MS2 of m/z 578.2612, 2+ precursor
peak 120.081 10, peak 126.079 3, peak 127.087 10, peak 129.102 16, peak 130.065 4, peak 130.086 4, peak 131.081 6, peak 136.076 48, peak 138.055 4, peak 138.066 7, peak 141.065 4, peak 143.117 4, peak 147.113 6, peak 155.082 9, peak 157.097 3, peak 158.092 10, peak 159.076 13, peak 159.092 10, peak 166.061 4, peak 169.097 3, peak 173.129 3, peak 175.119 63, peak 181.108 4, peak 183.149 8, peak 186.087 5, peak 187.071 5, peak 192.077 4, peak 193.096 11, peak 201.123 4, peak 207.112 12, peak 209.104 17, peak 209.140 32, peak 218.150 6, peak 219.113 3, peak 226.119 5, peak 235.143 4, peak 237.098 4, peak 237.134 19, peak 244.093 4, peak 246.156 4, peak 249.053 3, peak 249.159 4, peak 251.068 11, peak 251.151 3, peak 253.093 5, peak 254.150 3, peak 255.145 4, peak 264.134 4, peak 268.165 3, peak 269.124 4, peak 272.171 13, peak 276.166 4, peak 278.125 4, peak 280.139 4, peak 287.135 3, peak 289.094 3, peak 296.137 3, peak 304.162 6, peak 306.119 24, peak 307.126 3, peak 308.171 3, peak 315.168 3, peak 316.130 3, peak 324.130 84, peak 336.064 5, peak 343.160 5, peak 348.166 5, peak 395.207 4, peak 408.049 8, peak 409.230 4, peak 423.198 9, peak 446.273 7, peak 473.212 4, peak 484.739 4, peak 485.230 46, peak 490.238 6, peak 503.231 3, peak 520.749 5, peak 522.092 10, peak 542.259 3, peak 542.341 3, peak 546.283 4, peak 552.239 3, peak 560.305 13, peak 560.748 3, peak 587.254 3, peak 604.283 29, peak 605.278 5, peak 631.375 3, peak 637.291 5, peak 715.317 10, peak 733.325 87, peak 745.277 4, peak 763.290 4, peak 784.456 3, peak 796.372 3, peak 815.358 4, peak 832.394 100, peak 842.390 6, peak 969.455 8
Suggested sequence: DAHVENWER, 0.99
Elemental formula: C49H70N16O17
Cleavages seen: 8 of 8
From protein: SIS domain-containing protein (PTSG_12927, F2UP41)
Organism: Salpingoeca rosetta
Precursor neutral mass: 1154.508 Da
Residues the ladder does not order: none
What each peak is:
m/z 832.394: y6
m/z 733.325: y5
m/z 324.130: b3
m/z 175.119: y1
m/z 485.230: y7²⁺
m/z 209.140: internal-HV-CO
m/z 604.283: y4
m/z 306.119: b3-H2O
m/z 237.134: internal-HV
m/z 209.104: internal-AH
m/z 159.076: a2
m/z 159.092: immonium W
m/z 715.317: y5-H2O
m/z 158.092: y1-NH3
m/z 423.198: b4
m/z 969.455: y7
m/z 490.238: y3
m/z 304.162: y2
m/z 520.749: y8²⁺
m/z 187.071: b2
m/z 343.160: internal-VEN
m/z 473.212: y3-NH3
m/z 181.108: internal-AH-CO
m/z 244.093: internal-EN
m/z 587.254: y4-NH3
m/z 287.135: y2-NH3
m/z 296.137: a3
m/z 308.171: internal-AHV
m/z 316.130: internal-WE
m/z 552.239: b5

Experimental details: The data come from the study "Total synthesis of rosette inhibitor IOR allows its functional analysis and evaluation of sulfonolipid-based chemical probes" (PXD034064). The peptides result from digestion with trypsin.